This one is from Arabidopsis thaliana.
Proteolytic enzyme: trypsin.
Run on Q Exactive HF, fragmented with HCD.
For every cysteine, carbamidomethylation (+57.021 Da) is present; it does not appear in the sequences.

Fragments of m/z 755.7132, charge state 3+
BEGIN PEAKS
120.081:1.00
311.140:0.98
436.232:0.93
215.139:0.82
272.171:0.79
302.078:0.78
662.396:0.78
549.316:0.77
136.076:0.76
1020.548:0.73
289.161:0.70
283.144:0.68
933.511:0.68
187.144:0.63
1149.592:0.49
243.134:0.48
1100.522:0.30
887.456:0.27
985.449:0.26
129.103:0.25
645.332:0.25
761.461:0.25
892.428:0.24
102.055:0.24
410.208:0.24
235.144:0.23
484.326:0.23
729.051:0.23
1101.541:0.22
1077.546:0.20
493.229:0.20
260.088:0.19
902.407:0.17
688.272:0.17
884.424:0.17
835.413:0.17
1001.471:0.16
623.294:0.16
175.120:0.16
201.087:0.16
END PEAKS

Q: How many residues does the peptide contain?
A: Number of residues: 21.

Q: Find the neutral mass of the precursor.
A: 2264.118 Da, where the mass equals 3 times (m/z − 1.00728).

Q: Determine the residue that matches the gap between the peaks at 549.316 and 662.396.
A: It works out to 113.080, which fits leucine or isoleucine (L/I) (residue mass 113.084).

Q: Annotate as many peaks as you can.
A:
175.120,y1 +R
289.161,y3 +GG
436.232,y4 +F
549.316,y5 +L
662.396,y6 +L
761.461,y7 +V
933.511,y9 +GD
1020.548,y10 +S
1149.592,y11 +E
688.272,b6
902.407,b8 +TL
623.294,b11^2+ +TLE
985.449,b9-H2O
493.229,b9-H2O^2+
187.144,internal TL-CO
201.087,internal AE
215.139,internal TL
243.134,internal LE
260.088,internal SGD
102.055,imm. E
120.081,imm. F

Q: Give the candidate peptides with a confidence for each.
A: DEDKAETLTLESGDVLLFGGR, 0.99

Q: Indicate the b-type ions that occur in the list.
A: b6, b8 and b11.

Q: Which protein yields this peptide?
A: DNA N(6)-methyladenine demethylase ALKBH1C (ALKBH1C, Q9LJH2), residues 397 to 417.

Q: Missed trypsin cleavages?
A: Count: 1. Location: after K4.

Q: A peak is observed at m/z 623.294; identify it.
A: The peak at m/z 623.294 is assigned to b11^2+, which represents the first 11 residues (DEDKAETLTLE), charge 2+.